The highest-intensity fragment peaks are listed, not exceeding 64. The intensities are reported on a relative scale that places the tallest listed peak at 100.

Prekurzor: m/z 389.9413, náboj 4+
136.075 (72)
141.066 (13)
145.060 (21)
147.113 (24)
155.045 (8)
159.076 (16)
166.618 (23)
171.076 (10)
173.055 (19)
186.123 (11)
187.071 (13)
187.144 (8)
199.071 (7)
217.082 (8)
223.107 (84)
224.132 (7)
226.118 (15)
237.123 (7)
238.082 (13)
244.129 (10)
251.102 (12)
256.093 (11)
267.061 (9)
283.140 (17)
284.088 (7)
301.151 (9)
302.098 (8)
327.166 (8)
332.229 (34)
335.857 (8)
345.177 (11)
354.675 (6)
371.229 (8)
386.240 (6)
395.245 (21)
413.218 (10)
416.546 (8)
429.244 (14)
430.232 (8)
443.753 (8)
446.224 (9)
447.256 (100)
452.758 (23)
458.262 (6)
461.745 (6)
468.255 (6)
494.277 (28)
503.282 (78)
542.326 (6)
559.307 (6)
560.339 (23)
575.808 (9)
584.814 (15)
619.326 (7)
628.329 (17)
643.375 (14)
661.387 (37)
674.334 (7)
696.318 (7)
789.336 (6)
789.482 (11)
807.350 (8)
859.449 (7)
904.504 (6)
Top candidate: DGESYTDKTIN[Deamidated]GKK
How sure: 99%
PTMs: deamidation on N11 | Chemical formula: C65H105N17O27 | Error: -0.3 ppm | Explained intensity: 82% | Cleavages seen: 11 of 13 | Species: [Clostridium] asparagiforme | Observed mass: 1555.736 Da
Peaks accounted for:
136.075 (72) (imm Y)
141.066 (13) (unassigned)
145.060 (21) (a2+)
147.113 (24) (y1+)
155.045 (8) (b2-H2O+)
159.076 (16) (int. GE-CO)
166.618 (23) (y3++)
171.076 (10) (unassigned)
173.055 (19) (b2+)
186.123 (11) (int. GK)
187.071 (13) (int. GE)
187.144 (8) (unassigned)
199.071 (7) (int. ES-H2O)
217.082 (8) (int. ES)
223.107 (84) (int. SY-CO)
224.132 (7) (y4++)
226.118 (15) (unassigned)
237.123 (7) (unassigned)
238.082 (13) (unassigned)
244.129 (10) (int. DK)
251.102 (12) (int. SY)
256.093 (11) (unassigned)
267.061 (9) (unassigned)
283.140 (17) (unassigned)
284.088 (7) (b3-H2O+)
301.151 (9) (int. N[Deamidated]GK)
302.098 (8) (b3+)
327.166 (8) (int. TDK-H2O)
332.229 (34) (y3+)
335.857 (8) (y9+++)
345.177 (11) (int. TDK)
354.675 (6) (unassigned)
371.229 (8) (unassigned)
386.240 (6) (y7-H2O++)
395.245 (21) (y7++)
413.218 (10) (unassigned)
416.546 (8) (unassigned)
429.244 (14) (y4-H2O+)
430.232 (8) (y4-NH3+)
443.753 (8) (y8-H2O++)
446.224 (9) (int. TDKT)
447.256 (100) (y4+)
452.758 (23) (y8++)
458.262 (6) (int. DKTI)
461.745 (6) (unassigned)
468.255 (6) (unassigned)
494.277 (28) (y9-H2O++)
503.282 (78) (y9++)
542.326 (6) (unassigned)
559.307 (6) (unassigned)
560.339 (23) (y5+)
575.808 (9) (y10-H2O++)
584.814 (15) (y10++)
619.326 (7) (y11-H2O++)
628.329 (17) (y11++)
643.375 (14) (y6-H2O+)
661.387 (37) (y6+)
674.334 (7) (unassigned)
696.318 (7) (unassigned)
789.336 (6) (unassigned)
789.482 (11) (y7+)
807.350 (8) (unassigned)
859.449 (7) (unassigned)
904.504 (6) (y8+)

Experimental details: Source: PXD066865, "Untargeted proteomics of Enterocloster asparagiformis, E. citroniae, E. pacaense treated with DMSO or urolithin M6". Conditions of this sample: material: cell lysate; treatment: vehicle (DMSO); time: 4 h. The protease used was trypsin. The instrument used was Orbitrap Fusion.